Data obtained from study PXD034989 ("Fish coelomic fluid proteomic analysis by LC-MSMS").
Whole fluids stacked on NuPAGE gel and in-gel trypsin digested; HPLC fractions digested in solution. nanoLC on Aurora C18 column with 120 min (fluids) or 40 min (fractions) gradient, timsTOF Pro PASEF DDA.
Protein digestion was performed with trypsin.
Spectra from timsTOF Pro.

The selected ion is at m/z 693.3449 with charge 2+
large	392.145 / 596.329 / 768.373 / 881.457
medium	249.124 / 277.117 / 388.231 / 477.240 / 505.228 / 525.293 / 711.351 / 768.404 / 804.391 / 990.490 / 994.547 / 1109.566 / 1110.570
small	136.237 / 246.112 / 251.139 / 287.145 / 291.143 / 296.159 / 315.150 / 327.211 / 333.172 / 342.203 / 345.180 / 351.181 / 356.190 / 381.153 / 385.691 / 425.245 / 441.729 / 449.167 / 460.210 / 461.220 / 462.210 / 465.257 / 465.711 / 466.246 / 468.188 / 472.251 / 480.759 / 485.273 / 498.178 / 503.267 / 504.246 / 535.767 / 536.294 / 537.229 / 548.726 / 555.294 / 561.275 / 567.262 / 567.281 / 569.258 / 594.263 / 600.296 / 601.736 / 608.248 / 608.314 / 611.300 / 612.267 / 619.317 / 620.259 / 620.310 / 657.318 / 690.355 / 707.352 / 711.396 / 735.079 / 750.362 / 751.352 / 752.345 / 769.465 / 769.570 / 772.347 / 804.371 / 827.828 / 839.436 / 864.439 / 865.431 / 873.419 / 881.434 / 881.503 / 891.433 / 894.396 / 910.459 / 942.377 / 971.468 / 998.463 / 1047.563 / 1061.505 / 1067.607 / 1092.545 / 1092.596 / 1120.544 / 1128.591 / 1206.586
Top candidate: FEDLLGDAHNVR - 99%
Modifications: none | Theoretical neutral mass: 1384.6735 Da | Mass error: +1.2 ppm | Neutral mass: 1384.675 Da
Peak annotations: 249.124 is a2 | 277.117 is b2 | 342.203 is int DLL | 381.153 is int GDAH | 388.231 is y3 | 392.145 is b3 | 505.228 is b4 | 525.293 is y4 | 555.294 is y10^2 | 596.329 is y5 | 600.296 is b5-H2O | 611.300 is y11-NH3^2 | 657.318 is b6-H2O | 711.351 is y6 | 750.362 is y7-H2O | 751.352 is y7-NH3 | 768.373 is y7 | 772.347 is b7-H2O | 864.439 is y8-NH3 | 881.457 is y8 | 994.547 is y9 | 998.463 is b9 | 1092.545 is y10-NH3 | 1109.566 is y10 | 1110.570 is y10 iso1